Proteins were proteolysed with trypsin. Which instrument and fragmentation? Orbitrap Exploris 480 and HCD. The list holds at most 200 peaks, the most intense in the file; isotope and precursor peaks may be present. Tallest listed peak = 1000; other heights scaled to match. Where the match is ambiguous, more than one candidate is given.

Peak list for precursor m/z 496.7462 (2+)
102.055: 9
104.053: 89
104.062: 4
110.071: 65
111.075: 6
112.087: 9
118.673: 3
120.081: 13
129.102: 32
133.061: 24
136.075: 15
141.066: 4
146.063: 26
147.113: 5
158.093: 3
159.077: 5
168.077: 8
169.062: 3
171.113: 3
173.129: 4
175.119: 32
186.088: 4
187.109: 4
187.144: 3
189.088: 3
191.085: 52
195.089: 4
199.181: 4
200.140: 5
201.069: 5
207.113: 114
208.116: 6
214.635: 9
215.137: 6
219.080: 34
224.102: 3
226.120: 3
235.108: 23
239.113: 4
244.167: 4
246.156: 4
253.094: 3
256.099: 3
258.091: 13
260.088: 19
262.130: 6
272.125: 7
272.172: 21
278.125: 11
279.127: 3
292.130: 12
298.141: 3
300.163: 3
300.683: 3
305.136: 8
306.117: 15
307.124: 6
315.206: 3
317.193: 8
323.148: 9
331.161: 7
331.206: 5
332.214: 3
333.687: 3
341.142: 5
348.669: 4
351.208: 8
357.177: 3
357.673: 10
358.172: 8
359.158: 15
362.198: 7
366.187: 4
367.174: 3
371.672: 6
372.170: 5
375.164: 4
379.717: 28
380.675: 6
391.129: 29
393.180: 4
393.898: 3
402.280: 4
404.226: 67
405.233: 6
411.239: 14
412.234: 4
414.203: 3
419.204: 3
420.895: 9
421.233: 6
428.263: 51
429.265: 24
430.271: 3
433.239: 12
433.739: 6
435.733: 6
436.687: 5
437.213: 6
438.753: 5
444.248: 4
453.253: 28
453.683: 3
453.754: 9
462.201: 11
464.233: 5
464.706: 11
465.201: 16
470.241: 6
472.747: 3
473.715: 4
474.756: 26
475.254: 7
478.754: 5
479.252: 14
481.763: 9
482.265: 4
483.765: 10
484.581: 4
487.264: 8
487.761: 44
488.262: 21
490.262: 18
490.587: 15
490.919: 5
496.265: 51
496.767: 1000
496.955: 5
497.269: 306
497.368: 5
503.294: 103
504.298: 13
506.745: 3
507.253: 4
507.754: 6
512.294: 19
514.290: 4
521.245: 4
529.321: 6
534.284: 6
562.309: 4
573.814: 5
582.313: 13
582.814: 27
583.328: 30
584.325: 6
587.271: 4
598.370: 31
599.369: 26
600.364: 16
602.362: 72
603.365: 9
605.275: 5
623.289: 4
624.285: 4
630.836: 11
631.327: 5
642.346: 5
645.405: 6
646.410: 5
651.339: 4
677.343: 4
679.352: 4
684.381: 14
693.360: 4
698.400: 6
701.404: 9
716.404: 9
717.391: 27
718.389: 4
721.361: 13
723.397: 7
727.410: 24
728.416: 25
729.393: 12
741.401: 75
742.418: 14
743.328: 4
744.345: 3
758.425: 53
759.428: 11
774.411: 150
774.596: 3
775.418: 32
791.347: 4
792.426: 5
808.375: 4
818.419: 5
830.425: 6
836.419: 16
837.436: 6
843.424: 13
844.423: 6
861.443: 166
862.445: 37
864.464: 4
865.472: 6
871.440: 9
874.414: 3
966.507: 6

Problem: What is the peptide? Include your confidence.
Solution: MSGDVVSAAR (99%)

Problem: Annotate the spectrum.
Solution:
175.119,y1
246.156,y2
317.193,y3
404.226,y4
503.294,y5
602.362,y6
717.391,y7
774.411,y8
861.443,y9
219.080,b2
391.129,b4
158.093,y1-NH3
201.069,b2-H2O
258.091,b3-H2O
191.085,a2
260.088,internal SGD
272.125,internal GDV
359.158,internal SGDV
104.053,immonium M
112.087,immonium R-NH3
405.233,y4 isotope
504.298,y5 isotope
603.365,y6 isotope
718.389,y7 isotope
775.418,y8 isotope
862.445,y9 isotope

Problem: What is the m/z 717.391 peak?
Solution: The peak at m/z 717.391 is assigned to y7, which represents the last 7 residues (DVVSAAR), charge 1+.

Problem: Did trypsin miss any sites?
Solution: No, none.